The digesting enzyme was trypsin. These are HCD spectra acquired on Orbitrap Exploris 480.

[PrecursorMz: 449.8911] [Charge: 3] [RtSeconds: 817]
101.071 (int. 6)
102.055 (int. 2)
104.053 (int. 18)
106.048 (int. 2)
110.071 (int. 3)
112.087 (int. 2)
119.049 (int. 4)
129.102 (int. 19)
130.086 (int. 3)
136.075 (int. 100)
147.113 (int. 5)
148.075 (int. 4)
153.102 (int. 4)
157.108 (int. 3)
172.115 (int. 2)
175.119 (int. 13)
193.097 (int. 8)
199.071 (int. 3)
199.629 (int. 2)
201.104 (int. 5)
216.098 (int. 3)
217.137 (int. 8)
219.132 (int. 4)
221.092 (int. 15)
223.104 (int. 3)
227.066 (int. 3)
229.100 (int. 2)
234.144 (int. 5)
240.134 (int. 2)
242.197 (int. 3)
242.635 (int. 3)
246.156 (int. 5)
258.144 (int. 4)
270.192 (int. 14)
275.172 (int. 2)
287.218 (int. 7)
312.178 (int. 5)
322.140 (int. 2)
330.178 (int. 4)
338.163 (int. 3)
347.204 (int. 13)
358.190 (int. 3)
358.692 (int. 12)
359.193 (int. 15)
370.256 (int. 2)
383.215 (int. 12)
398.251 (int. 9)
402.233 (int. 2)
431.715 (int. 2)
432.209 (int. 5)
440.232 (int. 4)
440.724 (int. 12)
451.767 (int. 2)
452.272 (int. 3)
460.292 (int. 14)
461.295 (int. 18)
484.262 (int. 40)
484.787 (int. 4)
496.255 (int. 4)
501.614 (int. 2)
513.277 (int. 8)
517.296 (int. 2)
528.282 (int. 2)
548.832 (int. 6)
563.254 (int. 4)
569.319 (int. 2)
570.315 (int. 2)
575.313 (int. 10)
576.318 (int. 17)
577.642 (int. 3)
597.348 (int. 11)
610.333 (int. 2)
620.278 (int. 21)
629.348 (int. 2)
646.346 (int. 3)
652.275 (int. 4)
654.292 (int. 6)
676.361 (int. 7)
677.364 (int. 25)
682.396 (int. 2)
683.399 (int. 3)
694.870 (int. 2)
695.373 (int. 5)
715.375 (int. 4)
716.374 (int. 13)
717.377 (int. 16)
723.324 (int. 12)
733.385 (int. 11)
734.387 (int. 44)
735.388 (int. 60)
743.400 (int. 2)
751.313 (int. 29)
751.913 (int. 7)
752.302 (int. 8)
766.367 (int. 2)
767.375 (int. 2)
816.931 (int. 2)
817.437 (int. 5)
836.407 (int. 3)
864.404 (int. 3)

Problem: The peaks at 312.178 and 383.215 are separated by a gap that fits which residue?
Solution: Gap 71.037: alanine (A), residue mass 71.037.

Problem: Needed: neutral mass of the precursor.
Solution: Take the m/z, subtract 1.00728, multiply what remains by 3, and you get 1346.651 Da.

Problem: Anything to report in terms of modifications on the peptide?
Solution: No, none.

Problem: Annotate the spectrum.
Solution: y1 +R at 175.119 | y2 +H at 312.178 | y3 +A at 383.215 | y4 +T at 484.262 | y4^2 at 242.635 | y5 +I at 597.348 | b4 at 563.254 | b5 +G at 620.278 | b6 +M at 751.313 | b7 +I at 864.404 | y1-H2O at 157.108 | a6 at 723.324 | a7 at 836.407 | imm. E at 102.055 | imm. M at 104.053 | imm. H at 110.071 | imm. R-NH3 at 112.087 | imm. Y at 136.075

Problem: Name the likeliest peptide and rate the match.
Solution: NRYEGMITAHR
Conf.: high
Looks chimeric with: YGTDLTAR/2 at m/z 448.73, with b2 at 221.092 | y2 at 246.156 | b3 at 322.140 | y3 at 347.204 | y5 at 575.313 | y6 at 676.361 | y7 at 733.385